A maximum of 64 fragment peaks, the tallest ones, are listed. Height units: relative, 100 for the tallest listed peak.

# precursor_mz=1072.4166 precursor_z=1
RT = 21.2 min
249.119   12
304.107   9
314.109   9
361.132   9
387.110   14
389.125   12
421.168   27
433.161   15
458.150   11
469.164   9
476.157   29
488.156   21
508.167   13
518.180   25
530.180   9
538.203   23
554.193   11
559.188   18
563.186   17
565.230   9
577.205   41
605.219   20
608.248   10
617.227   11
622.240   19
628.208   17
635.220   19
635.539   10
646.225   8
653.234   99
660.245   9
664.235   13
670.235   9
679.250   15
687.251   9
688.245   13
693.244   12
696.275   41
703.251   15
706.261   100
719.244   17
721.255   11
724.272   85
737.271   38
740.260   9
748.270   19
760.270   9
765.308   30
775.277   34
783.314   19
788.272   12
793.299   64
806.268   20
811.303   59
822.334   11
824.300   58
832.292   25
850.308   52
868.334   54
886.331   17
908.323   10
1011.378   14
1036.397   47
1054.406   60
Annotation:
249.119 b2+
304.107 internal-TSD
361.132 internal-SDAS
389.125 internal-DSDA
538.203 b5+
622.240 y6+
635.220 b6-H2O+
653.234 b6+
696.275 a7+
706.261 b7-H2O+
724.272 b7+
737.271 y7+
783.314 a8+
793.299 b8-H2O+
811.303 b8+
824.300 y8+
850.308 b9-H2O+
868.334 b9+
1054.406 precursor-H2O+
Candidate peptides:
#1 FTSDSDASGW	confident, 99%
Modified residues: none
Molecular formula: C46H61N11O19
Calculated monoisotopic mass: 1071.4145 Da
Matched intensity: 53%
Taxon: Homo sapiens
Residues the ladder does not order: F1-T2

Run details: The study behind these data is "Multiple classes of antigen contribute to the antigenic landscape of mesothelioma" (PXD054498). In terms of species, the sample is from Homo sapiens. Conditions of this sample: material: pleural effusion cells; clinical group: epithelioid malignant pleural mesothelioma; extract: HLA class I peptides (W6/32 immunoprecipitation). Take into account that no protease digestion was applied to these peptides. Data acquired on Bruker Daltonics timsTOF series.